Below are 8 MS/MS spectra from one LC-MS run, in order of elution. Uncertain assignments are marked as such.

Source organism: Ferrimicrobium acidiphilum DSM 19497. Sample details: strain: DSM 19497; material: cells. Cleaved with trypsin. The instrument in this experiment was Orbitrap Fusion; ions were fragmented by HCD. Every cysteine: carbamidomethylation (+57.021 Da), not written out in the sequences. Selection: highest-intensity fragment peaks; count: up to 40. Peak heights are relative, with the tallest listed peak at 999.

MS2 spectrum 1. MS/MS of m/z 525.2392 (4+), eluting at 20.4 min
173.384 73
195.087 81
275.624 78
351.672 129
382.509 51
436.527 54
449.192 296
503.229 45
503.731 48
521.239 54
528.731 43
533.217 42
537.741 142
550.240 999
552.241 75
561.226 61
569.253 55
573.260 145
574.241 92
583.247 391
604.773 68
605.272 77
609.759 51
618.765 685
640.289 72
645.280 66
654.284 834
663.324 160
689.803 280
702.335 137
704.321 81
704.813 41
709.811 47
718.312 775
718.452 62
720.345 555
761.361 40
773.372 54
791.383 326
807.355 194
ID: HGPTYGGHPTCAAAGLTNCR, near certain
Marked peaks:
173.384 73 ?
195.087 81 b2
275.624 78 y4^2
351.672 129 y6-H2O^2
382.509 51 ?
436.527 54 b13^3
449.192 296 y3
503.229 45 b10^2
503.731 48 b10^2 M+1
521.239 54 ?
528.731 43 ?
533.217 42 y4-NH3
537.741 142 ?
550.240 999 y4
552.241 75 ?
561.226 61 ?
569.253 55 y16^3
573.260 145 ?
574.241 92 b11-H2O^2
583.247 391 b11^2
604.773 68 ?
605.272 77 ?
609.759 51 b12-H2O^2
618.765 685 b12^2
640.289 72 ?
645.280 66 b13-H2O^2
654.284 834 b13^2
663.324 160 y5
689.803 280 b14^2
702.335 137 y6-H2O
704.321 81 ?
704.813 41 ?
709.811 47 ?
718.312 775 b15^2
718.452 62 ?
720.345 555 y6
761.361 40 ?
773.372 54 y7-H2O
791.383 326 y7
807.355 194 b8

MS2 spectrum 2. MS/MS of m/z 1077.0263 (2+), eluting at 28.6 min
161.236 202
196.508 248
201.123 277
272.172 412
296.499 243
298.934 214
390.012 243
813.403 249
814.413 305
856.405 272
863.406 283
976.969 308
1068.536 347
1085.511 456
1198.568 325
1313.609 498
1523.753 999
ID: TVIDGGSPIDLTQGTSDSHPR, very likely
Marked peaks:
161.236 202 ?
196.508 248 ?
201.123 277 b2
272.172 412 y2
296.499 243 ?
298.934 214 ?
390.012 243 ?
813.403 249 ?
814.413 305 ?
856.405 272 y8
863.406 283 ?
976.969 308 y19^2
1068.536 347 ?
1085.511 456 y10
1198.568 325 y11
1313.609 498 y12
1523.753 999 y14

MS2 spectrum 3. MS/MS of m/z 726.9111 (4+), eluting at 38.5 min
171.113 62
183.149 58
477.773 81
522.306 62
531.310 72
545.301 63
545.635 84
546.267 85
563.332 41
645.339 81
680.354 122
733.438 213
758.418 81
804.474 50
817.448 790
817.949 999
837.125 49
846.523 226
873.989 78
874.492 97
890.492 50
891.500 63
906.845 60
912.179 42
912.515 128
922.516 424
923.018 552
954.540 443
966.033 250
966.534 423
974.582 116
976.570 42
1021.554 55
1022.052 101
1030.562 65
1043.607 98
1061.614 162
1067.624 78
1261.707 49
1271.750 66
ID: AVLIHQALQSPLPQFGHLPVLVNEQR, near certain
Marked peaks:
171.113 62 b2
183.149 58 ?
477.773 81 y8^2
522.306 62 b10-H2O^2
531.310 72 b10^2
545.301 63 y14^3
545.635 84 y14^3 M+1
546.267 85 y4
563.332 41 ?
645.339 81 y5
680.354 122 internal PQFGHL
733.438 213 b7
758.418 81 y6
804.474 50 ?
817.448 790 y14^2
817.949 999 y14^2 M+1
837.125 49 ?
846.523 226 b8
873.989 78 y15^2
874.492 97 y23^3
890.492 50 ?
891.500 63 ?
906.845 60 ?
912.179 42 y24^3
912.515 128 y24^3 M+1
922.516 424 y16^2
923.018 552 y16^2 M+1
954.540 443 y8
966.033 250 y17^2
966.534 423 y17^2 M+1
974.582 116 b9
976.570 42 ?
1021.554 55 y18-NH3^2
1022.052 101 y18-NH3^2 M+1
1030.562 65 ?
1043.607 98 b10-H2O
1061.614 162 b10
1067.624 78 y9
1261.707 49 y11
1271.750 66 b12

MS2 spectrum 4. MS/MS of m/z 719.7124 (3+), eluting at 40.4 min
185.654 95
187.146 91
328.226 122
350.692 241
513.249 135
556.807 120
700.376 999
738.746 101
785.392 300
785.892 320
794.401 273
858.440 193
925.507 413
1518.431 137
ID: ILTLEPGDLLSM(+15.99)GTPSGVGAGR, toss-up
Marked peaks:
185.654 95 ?
187.146 91 ?
328.226 122 b3
350.692 241 y8^2
513.249 135 ?
556.807 120 ?
700.376 999 y8
738.746 101 ?
785.392 300 y17-H2O^2
785.892 320 y17-NH3^2
794.401 273 y17^2
858.440 193 y10
925.507 413 ?
1518.431 137 ?

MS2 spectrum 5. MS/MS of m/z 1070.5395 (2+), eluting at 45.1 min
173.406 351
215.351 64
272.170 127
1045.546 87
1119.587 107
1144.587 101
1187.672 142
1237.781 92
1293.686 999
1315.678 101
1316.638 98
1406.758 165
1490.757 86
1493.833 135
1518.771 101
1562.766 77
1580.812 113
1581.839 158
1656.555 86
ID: TWNSASSLPVESYGYLIPR, toss-up
Marked peaks:
173.406 351 ?
215.351 64 ?
272.170 127 y2
1045.546 87 ?
1119.587 107 ?
1144.587 101 ?
1187.672 142 ?
1237.781 92 ?
1293.686 999 y11
1315.678 101 ?
1316.638 98 ?
1406.758 165 y12
1490.757 86 ?
1493.833 135 ?
1518.771 101 ?
1562.766 77 ?
1580.812 113 y14
1581.839 158 ?
1656.555 86 ?

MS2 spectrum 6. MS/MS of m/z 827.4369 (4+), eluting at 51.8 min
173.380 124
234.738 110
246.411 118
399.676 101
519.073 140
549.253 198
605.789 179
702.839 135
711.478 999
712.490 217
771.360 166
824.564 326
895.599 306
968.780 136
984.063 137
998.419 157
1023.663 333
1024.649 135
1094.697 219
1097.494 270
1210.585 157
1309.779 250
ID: AM(+15.99)TTFSSQQVLMQAGVGMLSQAQALPQLILK, very likely
Marked peaks:
173.380 124 ?
234.738 110 ?
246.411 118 ?
399.676 101 ?
519.073 140 ?
549.253 198 ?
605.789 179 ?
702.839 135 ?
711.478 999 y6
712.490 217 ?
771.360 166 ?
824.564 326 y7
895.599 306 y8
968.780 136 ?
984.063 137 ?
998.419 157 b9
1023.663 333 y9
1024.649 135 ?
1094.697 219 y10
1097.494 270 b10
1210.585 157 b11
1309.779 250 y12

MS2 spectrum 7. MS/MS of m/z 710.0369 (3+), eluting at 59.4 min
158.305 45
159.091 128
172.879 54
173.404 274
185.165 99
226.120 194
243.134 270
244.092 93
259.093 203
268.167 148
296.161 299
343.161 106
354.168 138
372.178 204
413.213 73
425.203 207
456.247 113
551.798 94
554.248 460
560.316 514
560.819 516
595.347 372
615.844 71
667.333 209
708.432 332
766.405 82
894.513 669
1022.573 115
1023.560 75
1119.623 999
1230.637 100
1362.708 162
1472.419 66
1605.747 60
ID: (-17.03)-QALEELVDQPQWISTFLK, near certain
Marked peaks:
158.305 45 ?
159.091 128 immonium W
172.879 54 ?
173.404 274 ?
185.165 99 ?
226.120 194 internal QP
243.134 270 internal LE
244.092 93 internal DQ
259.093 203 internal EE
268.167 148 a3
296.161 299 b3
343.161 106 internal VDQ
354.168 138 internal LEE-H2O
372.178 204 internal LEE
413.213 73 ?
425.203 207 b4
456.247 113 internal LVDQ
551.798 94 y9-NH3^2
554.248 460 b5
560.316 514 y9^2
560.819 516 y9^2 M+1
595.347 372 y5
615.844 71 ?
667.333 209 b6
708.432 332 y6
766.405 82 b7
894.513 669 y7
1022.573 115 y8
1023.560 75 ?
1119.623 999 y9
1230.637 100 ?
1362.708 162 y11
1472.419 66 ?
1605.747 60 ?

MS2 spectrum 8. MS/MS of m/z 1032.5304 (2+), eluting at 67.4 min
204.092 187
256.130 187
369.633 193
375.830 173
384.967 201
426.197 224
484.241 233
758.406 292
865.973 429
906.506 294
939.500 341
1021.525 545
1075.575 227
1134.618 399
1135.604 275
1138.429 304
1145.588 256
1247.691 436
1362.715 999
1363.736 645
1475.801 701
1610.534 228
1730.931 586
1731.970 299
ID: DAFPSAIDLLDEAFELVAK, very likely
Marked peaks:
204.092 187 ?
256.130 187 internal PSA
369.633 193 ?
375.830 173 ?
384.967 201 ?
426.197 224 ?
484.241 233 internal PSAID
758.406 292 ?
865.973 429 y16^2
906.506 294 y8
939.500 341 y17^2
1021.525 545 y9
1075.575 227 ?
1134.618 399 y10
1135.604 275 ?
1138.429 304 ?
1145.588 256 ?
1247.691 436 y11
1362.715 999 y12
1363.736 645 ?
1475.801 701 y13
1610.534 228 ?
1730.931 586 y16
1731.970 299 ?